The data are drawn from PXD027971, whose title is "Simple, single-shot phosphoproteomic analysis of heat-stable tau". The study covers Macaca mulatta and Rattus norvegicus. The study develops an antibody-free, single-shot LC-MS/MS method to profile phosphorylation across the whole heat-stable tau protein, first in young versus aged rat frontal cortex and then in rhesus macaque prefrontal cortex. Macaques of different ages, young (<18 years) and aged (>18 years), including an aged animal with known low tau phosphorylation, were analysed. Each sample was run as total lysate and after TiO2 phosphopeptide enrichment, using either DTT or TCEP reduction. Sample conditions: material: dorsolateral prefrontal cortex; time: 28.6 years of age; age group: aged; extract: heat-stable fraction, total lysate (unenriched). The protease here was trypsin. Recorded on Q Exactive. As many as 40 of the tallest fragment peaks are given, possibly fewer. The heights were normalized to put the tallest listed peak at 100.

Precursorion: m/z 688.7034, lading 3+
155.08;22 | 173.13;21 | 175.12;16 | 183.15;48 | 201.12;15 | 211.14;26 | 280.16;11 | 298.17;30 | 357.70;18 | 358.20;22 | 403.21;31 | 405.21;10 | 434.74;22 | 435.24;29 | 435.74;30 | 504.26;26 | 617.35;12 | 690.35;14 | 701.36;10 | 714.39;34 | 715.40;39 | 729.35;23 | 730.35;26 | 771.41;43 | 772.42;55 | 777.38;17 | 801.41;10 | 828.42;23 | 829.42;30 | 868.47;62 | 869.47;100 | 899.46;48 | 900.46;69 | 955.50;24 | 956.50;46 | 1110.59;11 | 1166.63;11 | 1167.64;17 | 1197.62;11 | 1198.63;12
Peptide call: KDEWGLVAPISPGPLTPMR
Confidence: 0.99
PTMs: none | Elemental formula: C94H150N24O26S | Monoisotopic mass: 2063.0874 Da | Error: +0.5 ppm | Bonds covered: 10 of 18
Peak labels: 175.12: y1; 403.21: y3; 504.26: y4; 714.39: y6; 357.70: y6^2; 771.41: y7; 868.47: y8; 434.74: y8^2; 955.50: y9; 729.35: b6; 828.42: b7; 899.46: b8; 701.36: a6; 280.16: internal PIS-H2O; 298.17: internal PIS